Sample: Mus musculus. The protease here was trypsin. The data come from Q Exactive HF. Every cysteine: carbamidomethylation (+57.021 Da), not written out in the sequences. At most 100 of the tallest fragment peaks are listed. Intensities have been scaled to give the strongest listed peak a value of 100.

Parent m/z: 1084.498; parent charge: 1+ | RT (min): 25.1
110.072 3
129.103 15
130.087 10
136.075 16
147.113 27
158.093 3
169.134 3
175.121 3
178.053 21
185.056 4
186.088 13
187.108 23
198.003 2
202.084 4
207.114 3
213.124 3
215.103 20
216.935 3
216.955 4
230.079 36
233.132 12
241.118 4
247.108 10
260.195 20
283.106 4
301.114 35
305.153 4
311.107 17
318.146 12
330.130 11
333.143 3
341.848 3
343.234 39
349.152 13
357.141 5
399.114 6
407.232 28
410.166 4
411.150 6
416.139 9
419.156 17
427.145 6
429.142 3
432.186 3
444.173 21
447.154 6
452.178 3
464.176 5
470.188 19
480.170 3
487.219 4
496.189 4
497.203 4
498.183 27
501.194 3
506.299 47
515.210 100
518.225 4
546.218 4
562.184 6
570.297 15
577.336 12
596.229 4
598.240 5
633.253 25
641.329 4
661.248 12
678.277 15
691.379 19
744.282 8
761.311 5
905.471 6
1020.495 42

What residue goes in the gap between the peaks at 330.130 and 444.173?
The match is asparagine (N): gap 114.043, residue mass 114.043.

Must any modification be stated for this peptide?
Yes, the peptide bears oxidation on M7.

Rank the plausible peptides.
- DVDNAYM[+15.9949]IK | 99%

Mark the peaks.
y1-H2O at 129.103; immonium Y at 136.075; y1 at 147.113; a2 at 187.108; b2 at 215.103; y2 at 260.195; internal-DNA at 301.114; b3 at 330.130; y3-CH4SO at 343.234; internal-NAY at 349.152; y3 at 407.232; b4-NH3 at 427.145; b4 at 444.173; internal-DNAY at 464.176; a5 at 487.219; internal-NAYM[+15.9949] at 496.189; b5-H2O at 497.203; b5-NH3 at 498.183; y4-CH4SO at 506.299; b5 at 515.210; y4 at 570.297; y5-CH4SO at 577.336; y5 at 641.329; b6-NH3 at 661.248; b6 at 678.277; y6-CH4SO at 691.379; b7-CH4SO at 761.311; y8-CH4SO at 905.471; precursor-CH4SO at 1020.495

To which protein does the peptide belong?
Keratin, type II cytoskeletal 2 epidermal (KRT2, P35908, Homo sapiens), residues 288 to 296.